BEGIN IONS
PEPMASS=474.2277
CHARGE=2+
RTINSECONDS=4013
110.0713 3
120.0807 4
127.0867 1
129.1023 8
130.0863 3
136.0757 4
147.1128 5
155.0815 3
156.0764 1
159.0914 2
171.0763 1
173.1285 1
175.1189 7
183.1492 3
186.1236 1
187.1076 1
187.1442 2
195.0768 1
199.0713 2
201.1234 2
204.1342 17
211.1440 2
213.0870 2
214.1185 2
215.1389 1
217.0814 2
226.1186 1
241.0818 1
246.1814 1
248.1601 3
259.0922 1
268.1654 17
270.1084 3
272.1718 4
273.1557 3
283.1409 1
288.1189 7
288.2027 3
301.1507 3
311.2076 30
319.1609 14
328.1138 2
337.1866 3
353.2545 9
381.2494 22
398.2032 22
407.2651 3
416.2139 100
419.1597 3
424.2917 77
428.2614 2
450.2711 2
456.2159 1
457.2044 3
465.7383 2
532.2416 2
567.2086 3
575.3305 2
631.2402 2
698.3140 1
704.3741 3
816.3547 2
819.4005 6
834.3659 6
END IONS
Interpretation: IPGLC(triox)PDGK (high, 90%)
Molecular formula: C39H66N10O15S | Calculated monoisotopic mass: 946.4430 Da | Bond coverage: 8 of 8 | Source protein: Cartilage intermediate layer protein 1 (CILP, O75339) | Location: 264-272 | Species: Homo sapiens | Order not fixed by the main ion series: none
Annotated peaks:
| m/z | ion |
|---|---|
| 147.1128 | y1 |
| 204.1342 | y2 |
| 319.1609 | y3 |
| 416.2139 | y4 |
| 567.2086 | y5 |
| 834.3659 | y8 |
| 211.1440 | b2 |
| 268.1654 | b3 |
| 381.2494 | b4 |
| 532.2416 | b5 |
| 129.1023 | y1-H2O |
| 130.0863 | y1-NH3 |
| 186.1236 | y2-H2O |
| 187.1076 | y2-NH3 |
| 301.1507 | y3-H2O |
| 398.2032 | y4-H2O |
| 816.3547 | y8-H2O |
| 183.1492 | a2 |
| 353.2545 | a4 |
| 127.0867 | internal PG-CO |
| 155.0815 | internal PG |
| 213.0870 | internal PD |
| 270.1084 | internal PDG |
| 419.1597 | internal PGLC(triox) |
| 631.2402 | internal PGLC(triox)PD |

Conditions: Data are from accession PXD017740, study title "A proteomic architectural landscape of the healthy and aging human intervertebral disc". Sample: Homo sapiens. Sample conditions: material: intervertebral disc; extract: 4M guanidine hydrochloride extract, tryptic peptides; fraction: high pH reversed-phase fraction 2. The protease used was trypsin. Measured on Orbitrap Fusion Lumos (HCD).